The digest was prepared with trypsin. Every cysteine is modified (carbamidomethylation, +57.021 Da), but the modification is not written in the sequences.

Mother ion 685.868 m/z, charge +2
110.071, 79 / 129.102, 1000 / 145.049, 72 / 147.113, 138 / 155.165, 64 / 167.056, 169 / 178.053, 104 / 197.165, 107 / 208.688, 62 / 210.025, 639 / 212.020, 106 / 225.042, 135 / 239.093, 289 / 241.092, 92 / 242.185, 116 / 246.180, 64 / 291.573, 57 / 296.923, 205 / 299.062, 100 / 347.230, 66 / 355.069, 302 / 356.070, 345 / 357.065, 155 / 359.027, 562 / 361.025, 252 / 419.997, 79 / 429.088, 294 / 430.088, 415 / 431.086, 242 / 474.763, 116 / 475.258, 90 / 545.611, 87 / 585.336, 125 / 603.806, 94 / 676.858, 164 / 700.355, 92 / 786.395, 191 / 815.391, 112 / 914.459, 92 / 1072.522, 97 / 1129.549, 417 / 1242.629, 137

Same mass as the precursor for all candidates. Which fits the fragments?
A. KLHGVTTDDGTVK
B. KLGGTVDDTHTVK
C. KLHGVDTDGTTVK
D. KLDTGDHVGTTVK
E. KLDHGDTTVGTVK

Option B: KLGGTVDDTHTVK. Ion types: b and y; matched: 6 for A, 12 for B, 6 for C, 6 for D and 6 for E.

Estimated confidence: 99%
Ion assignments:
y1: 147.113
y2: 246.180
y3: 347.230
y5: 585.336
y6: 700.355
y7: 815.391
y8: 914.459
y10: 1072.522
y11: 1129.549
y12: 1242.629
b2: 242.185
b8: 786.395
y1-H2O: 129.102
b12-H2O++: 603.806
p-H2O++: 676.858
imm H: 110.071